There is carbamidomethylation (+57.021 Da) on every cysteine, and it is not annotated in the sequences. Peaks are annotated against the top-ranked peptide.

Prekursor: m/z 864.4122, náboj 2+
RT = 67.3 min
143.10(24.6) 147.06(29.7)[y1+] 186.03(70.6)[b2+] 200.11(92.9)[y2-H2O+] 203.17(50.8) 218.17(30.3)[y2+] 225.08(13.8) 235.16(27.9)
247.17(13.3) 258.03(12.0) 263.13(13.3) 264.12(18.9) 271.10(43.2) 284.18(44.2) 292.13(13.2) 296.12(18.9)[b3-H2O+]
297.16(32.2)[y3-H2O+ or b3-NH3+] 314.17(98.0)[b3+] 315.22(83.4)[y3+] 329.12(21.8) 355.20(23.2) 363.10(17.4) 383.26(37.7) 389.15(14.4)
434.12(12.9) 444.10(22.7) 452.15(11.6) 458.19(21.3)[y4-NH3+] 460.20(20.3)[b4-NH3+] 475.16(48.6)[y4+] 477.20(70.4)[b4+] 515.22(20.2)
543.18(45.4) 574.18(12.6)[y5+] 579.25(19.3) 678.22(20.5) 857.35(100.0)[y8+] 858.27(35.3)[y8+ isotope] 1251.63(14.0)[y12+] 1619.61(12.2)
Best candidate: (carb)-AAQYVASHPGEVCPAK, probability 0.85 or something else, probability 0.15
Elemental formula: C74H114N22O24S | Monoisotopic mass: 1726.8097 Da | Mass error: +0.1 ppm | Explained intensity: 58% | Bond coverage: 9 of 15 | Source protein: Alkyl hydroperoxide reductase C (ahpC, P0AE10) | Residues: 154-169 | Residues the ladder does not order: A1-A2, V5-H8, P9-E11

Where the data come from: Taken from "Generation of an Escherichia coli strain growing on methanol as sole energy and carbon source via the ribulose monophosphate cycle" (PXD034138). The biological source of the sample is Escherichia coli. Experimental condition: material: cells. The proteins had been digested by trypsin. The instrument in this experiment was Orbitrap Fusion Lumos. Fragment m/z values are accurate only to about 0.5.